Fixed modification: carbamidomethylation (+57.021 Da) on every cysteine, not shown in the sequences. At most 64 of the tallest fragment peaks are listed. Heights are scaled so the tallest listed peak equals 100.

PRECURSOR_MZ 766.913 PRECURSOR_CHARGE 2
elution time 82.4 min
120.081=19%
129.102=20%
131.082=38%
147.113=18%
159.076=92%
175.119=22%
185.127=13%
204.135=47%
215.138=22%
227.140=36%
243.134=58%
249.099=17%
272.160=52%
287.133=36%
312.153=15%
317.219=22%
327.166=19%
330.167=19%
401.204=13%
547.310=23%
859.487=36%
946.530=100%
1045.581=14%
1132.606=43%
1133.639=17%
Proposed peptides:
* SALESVSAQITELGK 99%
Modified residues: none | Calculated mass: 1531.8094 Da | Matched intensity: 84% | Backbone bonds with an ion: 10 of 14 | Measured neutral mass: 1531.811 Da | Order not shown by the fragments: S1-A2, A8-I10, T11-E12
Annotation: y1-H2O at 129.102, a2 at 131.082, y1 at 147.113, b2 at 159.076, internal AL at 185.127, y2 at 204.135, internal IT at 215.138, internal LE at 243.134, b3 at 272.160, internal SAQ at 287.133, internal LES-H2O at 312.153, y3 at 317.219, internal LES at 330.167, b4 at 401.204, y5 at 547.310, y8 at 859.487, y9 at 946.530, y10 at 1045.581, y11 at 1132.606

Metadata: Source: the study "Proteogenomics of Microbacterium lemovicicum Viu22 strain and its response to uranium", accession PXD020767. The sample was prepared from Microbacterium sp. LEw-1055. Shotgun proteomics of the bacterium Microbacterium lemovicicum Viu22 exposed to 10 µM uranyl nitrate versus an untreated control, sampled at 30 min, 4 h and 24 h. Proteins were identified against a database derived from the strain's complete genome. Digestion: trypsin. Acquisition instrument: Q Exactive HF.